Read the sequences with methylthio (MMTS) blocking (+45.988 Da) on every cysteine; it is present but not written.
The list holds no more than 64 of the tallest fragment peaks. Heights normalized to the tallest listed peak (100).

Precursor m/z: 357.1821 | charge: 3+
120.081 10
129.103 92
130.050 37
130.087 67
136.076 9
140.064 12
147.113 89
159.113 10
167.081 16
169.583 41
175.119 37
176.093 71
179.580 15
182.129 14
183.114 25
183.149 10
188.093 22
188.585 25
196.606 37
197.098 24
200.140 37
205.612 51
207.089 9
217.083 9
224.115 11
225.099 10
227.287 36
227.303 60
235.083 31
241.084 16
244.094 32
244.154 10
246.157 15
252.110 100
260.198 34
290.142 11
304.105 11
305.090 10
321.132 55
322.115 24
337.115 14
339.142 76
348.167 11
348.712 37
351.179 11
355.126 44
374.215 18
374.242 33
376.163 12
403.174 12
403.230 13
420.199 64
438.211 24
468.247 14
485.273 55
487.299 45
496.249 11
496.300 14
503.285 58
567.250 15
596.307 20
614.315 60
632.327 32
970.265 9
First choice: NHSVEENLK
Match confidence: 99%
Modifications: none | Chemical formula: C44H72N14O17 | Mass error: +4.2 ppm | Explained intensity: 51% | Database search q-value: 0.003 | Stretches of unproven order: N1-H2
Peaks accounted for:
m/z 129.103: y1-H2O
m/z 130.087: y1-NH3
m/z 147.113: y1
m/z 207.089: internal HS-H2O
m/z 224.115: a2
m/z 225.099: internal HS
m/z 235.083: b2-NH3
m/z 244.094: internal EN
m/z 252.110: b2
m/z 260.198: y2
m/z 321.132: b3-H2O
m/z 322.115: b3-NH3
m/z 339.142: b3
m/z 351.179: precursor-H2O 3+
m/z 374.242: y3
m/z 420.199: b4-H2O
m/z 438.211: b4
m/z 485.273: y4-H2O
m/z 503.285: y4
m/z 567.250: b5
m/z 614.315: y5-H2O
m/z 632.327: y5

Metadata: Sample source (organism): Arabidopsis thaliana. Experimental condition: strain: Col-0; material: seedlings, 7-day-old; extract: streptavidin pull-down of biotinylated proteins, on-bead trypsin digest. Enzyme used for proteolysis: trypsin. These are HCD spectra acquired on Orbitrap Exploris 480.